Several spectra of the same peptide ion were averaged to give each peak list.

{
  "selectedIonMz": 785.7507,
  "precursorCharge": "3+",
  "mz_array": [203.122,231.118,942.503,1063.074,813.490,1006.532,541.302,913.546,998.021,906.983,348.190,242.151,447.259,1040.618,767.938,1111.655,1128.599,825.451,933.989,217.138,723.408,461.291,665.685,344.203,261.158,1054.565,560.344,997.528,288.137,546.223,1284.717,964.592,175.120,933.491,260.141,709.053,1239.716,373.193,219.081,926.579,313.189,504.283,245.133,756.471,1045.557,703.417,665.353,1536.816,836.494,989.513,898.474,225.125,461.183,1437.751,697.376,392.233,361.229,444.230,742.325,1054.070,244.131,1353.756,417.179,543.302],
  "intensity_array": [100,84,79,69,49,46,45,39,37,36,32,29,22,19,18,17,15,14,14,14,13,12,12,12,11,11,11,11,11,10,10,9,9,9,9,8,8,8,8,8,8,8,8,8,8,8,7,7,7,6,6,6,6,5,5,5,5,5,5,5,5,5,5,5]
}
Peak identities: 261.16 [y2 +NK], 348.19 [y3 +S], 447.26 [y4 +V], 560.34 [y5 +I], 723.41 [y6 +Y], 836.49 [y7 +L], 964.59 [y8 +K], 703.42 [y12^2], 767.94 [y13^2 +E], 825.45 [y14^2 +D], 906.98 [y15^2 +Y], 942.50 [y16^2 +A], 1006.53 [y17^2 +Q], 1063.07 [y18^2 +L], 709.05 [y18^3], 1128.60 [y19^2 +M], 231.12 [b2 +VM], 344.20 [b3 +L], 543.30 [b5 +QA], 244.13 [y2-NH3], 933.49 [y16-H2O^2], 933.99 [y16-NH3^2], 997.53 [y17-H2O^2], 998.02 [y17-NH3^2], 1054.07 [y18-H2O^2], 1054.57 [y18-NH3^2], 203.12 [a2], 217.14 [internal ML-CO], 242.15 [internal LQ], 245.13 [internal ML], 313.19 [internal LQA], 373.19 [internal MLQ], 444.23 [internal MLQA]
Possible peptides: {"VMLQAYDEGRLDKLYIVSNK": "confident"}
Calculated mass: 2354.2304 Da
Explained intensity: 68%
Backbone bonds with an ion: 15 of 19
From protein: ATP synthase gamma chain (atpG, P0ABA6)
Species: Escherichia coli

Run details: The biological source of the sample is Escherichia coli. The spectra were recorded with HCD fragmentation.